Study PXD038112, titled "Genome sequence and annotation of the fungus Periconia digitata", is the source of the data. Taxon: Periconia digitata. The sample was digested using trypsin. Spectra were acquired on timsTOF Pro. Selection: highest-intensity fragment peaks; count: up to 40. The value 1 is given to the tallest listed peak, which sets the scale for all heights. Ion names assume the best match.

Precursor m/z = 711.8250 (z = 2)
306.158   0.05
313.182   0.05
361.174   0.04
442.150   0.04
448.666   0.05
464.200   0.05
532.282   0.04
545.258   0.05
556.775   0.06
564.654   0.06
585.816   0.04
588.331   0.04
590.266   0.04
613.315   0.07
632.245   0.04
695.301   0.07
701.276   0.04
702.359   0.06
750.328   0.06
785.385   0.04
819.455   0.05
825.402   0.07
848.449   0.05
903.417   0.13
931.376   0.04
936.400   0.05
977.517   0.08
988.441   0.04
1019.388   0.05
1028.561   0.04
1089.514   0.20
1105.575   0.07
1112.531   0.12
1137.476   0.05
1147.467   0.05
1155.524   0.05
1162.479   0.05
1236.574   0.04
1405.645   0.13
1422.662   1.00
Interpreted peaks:
- 532.282: y5
- 903.417: y8 +ENQ
- 1089.514: y9 +W
- 545.258: y9++
- 1236.574: y10 +F
- 931.376: b7-NH3
- 306.158: a2
- 1422.662: parent
Hits: {"WFWENQGSVNR": "90%"}
Calculated monoisotopic mass: 1421.6476 Da
Mass error: -8.6 ppm
Intensity explained: 46%
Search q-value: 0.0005
Protein match: Uncharacterized protein (PDIGIT_LOCUS13612, A0A9W4UT11)
Residues: 583-593
Species: Periconia digitata
Observed mass: 1421.635 Da
Residues whose order the peaks leave open: E4-Q6, G7-R11